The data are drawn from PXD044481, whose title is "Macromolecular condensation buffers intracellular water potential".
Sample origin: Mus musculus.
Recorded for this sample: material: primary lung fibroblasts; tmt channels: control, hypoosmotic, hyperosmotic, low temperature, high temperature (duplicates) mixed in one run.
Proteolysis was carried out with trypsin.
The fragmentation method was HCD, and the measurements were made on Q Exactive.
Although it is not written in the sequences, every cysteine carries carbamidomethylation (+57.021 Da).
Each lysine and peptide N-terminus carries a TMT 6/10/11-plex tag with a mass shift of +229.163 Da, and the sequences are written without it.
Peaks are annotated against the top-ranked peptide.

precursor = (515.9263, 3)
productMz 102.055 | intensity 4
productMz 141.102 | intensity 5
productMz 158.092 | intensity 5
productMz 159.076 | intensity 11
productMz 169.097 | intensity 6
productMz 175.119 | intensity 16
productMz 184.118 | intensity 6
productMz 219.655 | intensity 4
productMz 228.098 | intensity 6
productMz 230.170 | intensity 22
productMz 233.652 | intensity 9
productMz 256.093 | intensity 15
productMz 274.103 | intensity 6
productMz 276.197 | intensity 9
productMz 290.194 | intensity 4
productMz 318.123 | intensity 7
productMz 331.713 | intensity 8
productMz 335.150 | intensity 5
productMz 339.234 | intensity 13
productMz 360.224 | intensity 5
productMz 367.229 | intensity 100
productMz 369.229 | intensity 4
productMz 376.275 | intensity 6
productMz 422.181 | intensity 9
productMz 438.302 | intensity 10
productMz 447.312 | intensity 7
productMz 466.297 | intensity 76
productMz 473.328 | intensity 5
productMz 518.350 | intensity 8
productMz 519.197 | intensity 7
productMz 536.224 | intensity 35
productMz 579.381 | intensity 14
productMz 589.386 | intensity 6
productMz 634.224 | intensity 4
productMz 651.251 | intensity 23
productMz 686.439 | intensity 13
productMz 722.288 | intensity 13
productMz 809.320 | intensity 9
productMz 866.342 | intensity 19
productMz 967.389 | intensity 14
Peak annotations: y1 175.119, y2 335.150, y3 422.181, y4 536.224, y5 651.251, y6 722.288, y7 809.320, y8 866.342, y9 967.389, b1 367.229, b1^2 184.118, b2 466.297, b2^2 233.652, b3 579.381, b3^2 290.194, b5^2 369.229, y1-NH3 158.092, y2-NH3 318.123, y4-NH3 519.197, y5-NH3 634.224, b4-H2O^2 331.713, b5-H2O^2 360.224, a1 339.234, a2 438.302, internal TG 159.076, internal SAD-H2O 256.093, internal SAD 274.103, intact tag 230.170
Likeliest peptide: HVLTGSADNSCR (confidence 99%)
Theoretical neutral mass: 1544.7568 Da; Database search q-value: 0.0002; Protein: Eukaryotic translation initiation factor 3 subunit I (Eif3i, Q9QZD9); Position in protein: 66-77; Measured neutral mass: 1544.757 Da; Order taken from the database: none